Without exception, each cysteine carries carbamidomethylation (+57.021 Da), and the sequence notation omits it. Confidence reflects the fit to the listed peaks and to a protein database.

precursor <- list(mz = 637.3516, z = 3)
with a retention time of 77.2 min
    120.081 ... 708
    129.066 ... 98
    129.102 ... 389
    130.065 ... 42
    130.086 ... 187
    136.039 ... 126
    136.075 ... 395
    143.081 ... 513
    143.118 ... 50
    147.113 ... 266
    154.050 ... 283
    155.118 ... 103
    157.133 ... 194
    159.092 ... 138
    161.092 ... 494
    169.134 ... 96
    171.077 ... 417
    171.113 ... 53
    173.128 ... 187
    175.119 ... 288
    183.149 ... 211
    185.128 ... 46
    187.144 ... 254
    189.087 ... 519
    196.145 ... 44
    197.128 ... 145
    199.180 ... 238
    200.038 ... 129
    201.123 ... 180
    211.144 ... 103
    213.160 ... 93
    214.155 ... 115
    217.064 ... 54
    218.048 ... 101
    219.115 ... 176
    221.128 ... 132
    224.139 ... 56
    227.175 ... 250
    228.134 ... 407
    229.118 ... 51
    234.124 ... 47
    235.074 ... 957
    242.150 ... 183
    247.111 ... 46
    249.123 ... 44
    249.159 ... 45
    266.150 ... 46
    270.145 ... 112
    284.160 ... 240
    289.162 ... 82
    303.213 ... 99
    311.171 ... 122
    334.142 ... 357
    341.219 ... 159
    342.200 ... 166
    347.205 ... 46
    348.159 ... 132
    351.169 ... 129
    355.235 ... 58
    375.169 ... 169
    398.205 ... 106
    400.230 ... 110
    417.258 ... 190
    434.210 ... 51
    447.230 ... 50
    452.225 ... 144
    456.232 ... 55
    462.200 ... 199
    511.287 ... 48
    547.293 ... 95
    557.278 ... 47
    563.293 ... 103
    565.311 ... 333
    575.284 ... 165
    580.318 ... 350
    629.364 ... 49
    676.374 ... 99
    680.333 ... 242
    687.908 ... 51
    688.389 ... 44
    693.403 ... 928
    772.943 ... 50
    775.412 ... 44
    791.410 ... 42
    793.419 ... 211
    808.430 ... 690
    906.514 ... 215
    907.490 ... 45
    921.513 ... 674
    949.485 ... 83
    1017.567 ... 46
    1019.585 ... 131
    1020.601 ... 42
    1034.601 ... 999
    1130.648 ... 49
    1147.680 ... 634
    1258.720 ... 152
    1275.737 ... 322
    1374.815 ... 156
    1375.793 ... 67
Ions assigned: 147.113 y1 +K | 303.213 y2 +R | 417.258 y3 +N | 580.318 y4 +Y | 693.403 y5 +L | 347.205 y5 2+ | 808.430 y6 +D | 921.513 y7 +L | 1034.601 y8 +L | 1147.680 y9 +I | 1275.737 y10 +Q | 1374.815 y11 +V | 687.908 y11 2+ | 189.087 b2 +ST | 129.102 y1-H2O | 130.086 y1-NH3 | 400.230 y3-NH3 | 563.293 y4-NH3 | 676.374 y5-NH3 | 791.410 y6-NH3 | 1017.567 y8-NH3 | 1130.648 y9-NH3 | 1258.720 y10-NH3 | 629.364 y10-H2O 2+ | 171.077 b2-H2O | 284.160 b3-H2O | 161.092 a2 | 173.128 int(IS-CO) | 199.180 int(IL-CO) | 201.123 int(IS) | 214.155 int(QI-CO) | 217.064 int(SM[Oxidation]-H2O) | 219.115 int(M[Oxidation]V-CO) | 227.175 int(IL) | 228.134 int(VQ) | 229.118 int(LD) | 235.074 int(SM[Oxidation]) | 242.150 int(QI) | 247.111 int(M[Oxidation]V) | 334.142 int(SM[Oxidation]V) | 341.219 int(VQI) | 342.200 int(LLD) | 348.159 int(ISM[Oxidation]) | 355.235 int(QIL) | 375.169 int(M[Oxidation]VQ) | 447.230 int(ISM[Oxidation]V) | 462.200 int(SM[Oxidation]VQ) | 136.075 imm. Y
ID: STISM[Oxidation]VQILLDLYNRK
Conf.: high, 99%
Molecular formula: C84H144N22O26S; Theoretical neutral mass: 1909.0343 Da; Error: -0.7 ppm; Cleavages seen: 12 of 15; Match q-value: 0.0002; Measured neutral mass: 1909.033 Da; Order taken from the database: S1-T2, I3-M5

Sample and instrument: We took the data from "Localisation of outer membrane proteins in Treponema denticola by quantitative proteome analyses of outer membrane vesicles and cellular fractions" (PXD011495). The sample under study is from Treponema denticola ATCC 35405. The sample: strain: ATCC 35405. Digestion enzyme: trypsin. Acquired on Q Exactive.